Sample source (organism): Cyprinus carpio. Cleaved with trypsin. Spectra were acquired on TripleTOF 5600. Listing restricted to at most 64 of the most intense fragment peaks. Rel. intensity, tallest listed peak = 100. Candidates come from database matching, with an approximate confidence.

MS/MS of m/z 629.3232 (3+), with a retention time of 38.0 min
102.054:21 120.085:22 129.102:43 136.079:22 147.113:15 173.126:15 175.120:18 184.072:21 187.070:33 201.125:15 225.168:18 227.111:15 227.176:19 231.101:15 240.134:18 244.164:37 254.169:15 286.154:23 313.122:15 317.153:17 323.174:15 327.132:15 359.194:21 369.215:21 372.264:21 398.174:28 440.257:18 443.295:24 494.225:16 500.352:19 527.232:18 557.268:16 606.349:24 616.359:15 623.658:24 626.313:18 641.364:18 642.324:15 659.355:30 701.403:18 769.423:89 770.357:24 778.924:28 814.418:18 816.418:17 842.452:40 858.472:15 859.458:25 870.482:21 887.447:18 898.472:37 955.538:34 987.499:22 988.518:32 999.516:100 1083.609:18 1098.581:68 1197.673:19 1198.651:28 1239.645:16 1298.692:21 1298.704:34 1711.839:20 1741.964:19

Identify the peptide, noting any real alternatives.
{"GSGEASVTVVTEYYAKPK": "99%"}

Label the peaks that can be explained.
147.113 → y1 +K
244.164 → y2 +P
372.264 → y3 +K
443.295 → y4 +A
606.349 → y5 +Y
769.423 → y6 +Y
898.472 → y7 +E
999.516 → y8 +T
1098.581 → y9 +V
1197.673 → y10 +V
1298.704 → y11 +T
887.447 → b10
129.102 → y1-18
184.072 → b3-18
770.357 → b9-18
623.658 → precursor-17^3
359.194 → ASVT internal
102.054 → immonium E

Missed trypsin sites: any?
No site was missed.